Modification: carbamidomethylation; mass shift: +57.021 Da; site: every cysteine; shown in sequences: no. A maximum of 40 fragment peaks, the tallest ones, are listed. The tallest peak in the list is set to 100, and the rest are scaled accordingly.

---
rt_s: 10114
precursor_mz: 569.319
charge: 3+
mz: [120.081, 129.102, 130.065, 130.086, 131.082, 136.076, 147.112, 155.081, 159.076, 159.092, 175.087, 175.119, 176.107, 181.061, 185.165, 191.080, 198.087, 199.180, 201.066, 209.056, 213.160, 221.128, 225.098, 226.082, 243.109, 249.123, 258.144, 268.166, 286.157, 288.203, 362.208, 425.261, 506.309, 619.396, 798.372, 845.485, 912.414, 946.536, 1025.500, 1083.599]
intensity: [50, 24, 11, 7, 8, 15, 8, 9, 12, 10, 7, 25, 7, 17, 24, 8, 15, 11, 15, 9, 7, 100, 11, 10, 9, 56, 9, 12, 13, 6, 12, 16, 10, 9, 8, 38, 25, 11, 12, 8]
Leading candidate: QNPGLLHTPELAFLR, 99%
Monoisotopic mass: 1704.9311 Da; Explained intensity: 30%; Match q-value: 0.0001; From protein: ST13 Hsp70 interacting protein (ST13, H0ZIG5); Position in protein: 18-32; Neutral mass: 1704.935 Da; Stretches of unproven order: Q1-N2, P3-L6, P9-E10, A12-F13
Peak annotations: 120.081 -> immonium F, 845.485 -> y7, 175.119 -> y1, 268.166 -> PGL internal, 946.536 -> y8, 225.098 -> b2-18, 226.082 -> b2-17, 506.309 -> y4, 619.396 -> y5, 243.109 -> b2, 1083.599 -> y9, 288.203 -> y2

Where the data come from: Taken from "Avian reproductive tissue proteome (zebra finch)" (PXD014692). Source organism: Taeniopygia guttata. Experimental condition: run type: fraction series; extract: RIPA buffer protein extract, SDS-PAGE in-gel tryptic digest. The digest was prepared with trypsin. Instrument: Q Exactive; fragmentation: HCD.